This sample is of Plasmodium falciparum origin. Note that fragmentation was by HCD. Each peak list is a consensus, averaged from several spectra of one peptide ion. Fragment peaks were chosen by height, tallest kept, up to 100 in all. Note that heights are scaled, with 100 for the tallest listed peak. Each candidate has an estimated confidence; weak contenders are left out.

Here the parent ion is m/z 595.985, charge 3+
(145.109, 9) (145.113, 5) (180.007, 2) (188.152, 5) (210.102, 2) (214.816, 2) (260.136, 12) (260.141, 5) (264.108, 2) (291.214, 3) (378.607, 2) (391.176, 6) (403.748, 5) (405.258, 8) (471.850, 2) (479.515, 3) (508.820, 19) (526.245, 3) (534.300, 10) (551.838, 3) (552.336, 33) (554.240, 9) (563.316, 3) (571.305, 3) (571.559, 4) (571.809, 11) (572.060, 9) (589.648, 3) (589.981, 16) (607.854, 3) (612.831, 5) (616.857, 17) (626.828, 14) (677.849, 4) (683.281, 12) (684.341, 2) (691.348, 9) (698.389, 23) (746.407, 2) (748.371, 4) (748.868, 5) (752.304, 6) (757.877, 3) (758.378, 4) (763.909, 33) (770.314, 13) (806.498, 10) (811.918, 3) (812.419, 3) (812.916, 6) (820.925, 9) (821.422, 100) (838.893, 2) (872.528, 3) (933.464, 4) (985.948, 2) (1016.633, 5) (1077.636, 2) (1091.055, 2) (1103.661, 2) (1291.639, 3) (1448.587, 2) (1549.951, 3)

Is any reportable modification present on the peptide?
Yep: an iTRAQ 4-plex tag on the N-terminus, an iTRAQ 4-plex tag on K8 and an iTRAQ 4-plex tag on K11.

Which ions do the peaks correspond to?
{"291.214": "y1", "405.258": "y2", "534.300": "y3", "806.498": "y4", "403.748": "y4 2+", "1016.633": "y6", "508.820": "y6 2+", "1103.661": "y7", "552.336": "y7 2+", "616.857": "y8 2+", "698.389": "y9 2+", "763.909": "y10 2+", "260.136": "b1", "391.176": "b2", "554.240": "b3", "683.281": "b4", "770.314": "b5", "626.828": "b8 2+", "691.348": "b9 2+", "748.371": "b10 2+", "607.854": "y8-H2O 2+", "752.304": "b5-H2O", "526.245": "a3", "589.981": "p-H2O 3+", "145.109": "whole tag", "748.868": "b10 2+ isotope"}

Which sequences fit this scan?
(+144.10)-DMYESPIK(+144.10)ENK(+144.10) (0.99)

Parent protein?
Serine-repeat antigen protein 6 (SERA6, Q9TY96), residues 579 to 589.

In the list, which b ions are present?
b1, b2, b3, b4, b5, b8, b9 and b10.

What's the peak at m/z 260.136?
Identity of m/z 260.136: b1 - the first residue (D), charge 1+.

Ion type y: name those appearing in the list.
y1, y2, y3, y4, y6, y7, y8, y9 and y10.